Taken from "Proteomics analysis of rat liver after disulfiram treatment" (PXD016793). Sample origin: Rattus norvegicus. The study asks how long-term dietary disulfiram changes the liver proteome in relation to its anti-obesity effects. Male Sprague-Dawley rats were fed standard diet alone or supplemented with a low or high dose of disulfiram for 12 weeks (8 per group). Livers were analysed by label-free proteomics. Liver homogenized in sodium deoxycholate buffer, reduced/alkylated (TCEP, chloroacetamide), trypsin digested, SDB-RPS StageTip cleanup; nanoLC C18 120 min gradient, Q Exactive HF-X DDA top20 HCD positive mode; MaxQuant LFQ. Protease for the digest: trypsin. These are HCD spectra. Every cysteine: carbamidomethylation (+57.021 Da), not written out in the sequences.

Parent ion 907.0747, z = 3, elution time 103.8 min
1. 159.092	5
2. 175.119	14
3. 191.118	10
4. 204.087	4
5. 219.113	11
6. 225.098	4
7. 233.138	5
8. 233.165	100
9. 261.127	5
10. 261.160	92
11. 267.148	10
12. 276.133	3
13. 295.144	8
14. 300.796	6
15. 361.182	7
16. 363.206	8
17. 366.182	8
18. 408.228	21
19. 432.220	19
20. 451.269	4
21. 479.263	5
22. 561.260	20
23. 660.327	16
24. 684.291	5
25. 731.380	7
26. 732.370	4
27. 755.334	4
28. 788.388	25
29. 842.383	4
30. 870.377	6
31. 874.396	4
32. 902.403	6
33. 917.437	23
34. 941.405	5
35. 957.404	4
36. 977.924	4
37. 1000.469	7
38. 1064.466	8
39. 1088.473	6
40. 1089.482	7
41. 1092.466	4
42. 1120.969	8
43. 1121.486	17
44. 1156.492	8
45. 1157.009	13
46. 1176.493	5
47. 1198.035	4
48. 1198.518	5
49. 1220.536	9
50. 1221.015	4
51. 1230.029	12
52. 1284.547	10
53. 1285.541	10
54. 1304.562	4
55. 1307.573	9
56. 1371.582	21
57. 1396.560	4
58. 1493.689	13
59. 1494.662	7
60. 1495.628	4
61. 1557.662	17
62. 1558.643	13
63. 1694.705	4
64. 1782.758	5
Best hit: IFFAGTETASHWSGYM[Oxidation]EGAVEAGER [firm]
Modifications: oxidation on M16 | Theoretical neutral mass: 2718.2020 Da | Error: +0.1 ppm | Share of listed intensity explained: 73% | Bond coverage: 17 of 24 | From protein: Amine oxidase [flavin-containing] B (Maob, P19643) | Position in protein: 421-445 | Taxon: Rattus norvegicus
Peak assignments: a2 = 233.17, b2 = 261.16, y8 = 788.39, y9 = 917.44, b3 = 408.23, y13 = 1371.58, y5 = 561.26, y4 = 432.22, y14 = 1557.66, y6 = 660.33, y1 = 175.12, y23^2 = 1230.03, internal FA = 219.11, internal FF-CO = 267.15, internal FA-CO = 191.12, y12 isotope = 1285.54, y12 = 1284.55, y21^2 = 1120.97, y22^2 = 1156.49, internal FF = 295.14, y10 = 1064.47, y7^2 = 366.18, y10-CH4SO = 1000.47, y3 = 361.18, Imm-W = 159.09, b4 = 479.26, y15 = 1694.71, y23-CH4SO^2 = 1198.04, y23-H2O^2 = 1221.02, a4 = 451.27, b17-H2O^2 = 957.40, y20^2 = 1092.47, internal SH = 225.10, internal FAG = 276.13